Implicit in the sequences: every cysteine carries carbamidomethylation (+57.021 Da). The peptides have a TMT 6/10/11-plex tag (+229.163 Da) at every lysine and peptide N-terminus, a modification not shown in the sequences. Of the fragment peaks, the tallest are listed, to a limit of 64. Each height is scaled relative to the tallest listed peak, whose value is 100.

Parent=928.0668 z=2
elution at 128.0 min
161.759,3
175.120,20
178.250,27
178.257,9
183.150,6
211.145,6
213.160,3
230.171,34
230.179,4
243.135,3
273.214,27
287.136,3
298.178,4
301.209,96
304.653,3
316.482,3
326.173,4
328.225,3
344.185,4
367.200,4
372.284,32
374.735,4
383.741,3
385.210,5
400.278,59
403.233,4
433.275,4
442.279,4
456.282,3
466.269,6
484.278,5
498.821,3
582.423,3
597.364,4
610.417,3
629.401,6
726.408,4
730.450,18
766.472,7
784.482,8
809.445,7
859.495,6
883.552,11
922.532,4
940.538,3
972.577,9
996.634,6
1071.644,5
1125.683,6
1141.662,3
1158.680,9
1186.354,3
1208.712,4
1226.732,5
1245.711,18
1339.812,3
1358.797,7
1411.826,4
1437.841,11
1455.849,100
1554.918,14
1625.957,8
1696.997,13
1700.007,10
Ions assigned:
y1+	175.120
y3+	403.233
y5+	629.401
y6+	730.450
y7+	859.495
y8+	972.577
y9+	1071.644
y10+	1158.680
y11+	1245.711
y12+	1358.797
y13+	1455.849
y14+	1554.918
b1+	301.209
b2+	400.278
b4+	610.417
b6+	784.482
b7+	883.552
b8+	996.634
b9+	1125.683
b10+	1226.732
b11+	1339.812
y2-NH3+	287.136
y10-NH3+	1141.662
y13-H2O+	1437.841
b6-H2O+	766.472
b10-H2O+	1208.712
a1+	273.214
a2+	372.284
a4+	582.423
int. PL-CO	183.150
int. PL	211.145
int. VL	213.160
int. LE	243.135
int. PLS	298.178
int. LET-H2O	326.173
int. TLL	328.225
int. LET	344.185
int. PLSS	385.210
int. PLSSV	484.278
int. PLSSVL	597.364
whole tag	230.171
What it could be:
  AVPLSSVLETLLVER - 0.99
Modified residues: only the fixed ones
Chemical formula: C81[13C]4H148N19[15N]O25
Theoretical neutral mass: 1854.1029 Da
Precursor mass error: +8.7 ppm
Matched intensity: 81%
Bond coverage: 13 of 14
From protein: Chemotaxis protein CheA (Dhaf_4155, B8FTS1)
Organism: Desulfitobacterium hafniense
Termini: one end was not made by the enzyme
Residues the ladder does not order: V13-E14

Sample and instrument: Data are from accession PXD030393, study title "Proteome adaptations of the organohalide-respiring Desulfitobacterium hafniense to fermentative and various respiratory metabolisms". Sample origin: Desulfitobacterium hafniense DCB-2. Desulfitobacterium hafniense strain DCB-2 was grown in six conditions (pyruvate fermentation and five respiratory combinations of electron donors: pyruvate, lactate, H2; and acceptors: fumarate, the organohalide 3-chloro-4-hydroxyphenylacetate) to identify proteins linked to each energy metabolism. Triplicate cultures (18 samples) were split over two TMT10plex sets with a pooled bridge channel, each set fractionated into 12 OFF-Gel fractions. Recorded for this sample: strain: DCB-2; material: cells; extract: OFF-Gel peptide fraction; fraction: 02. The protease here was trypsin. MS2 spectra: HCD, acquired on Orbitrap Fusion Lumos.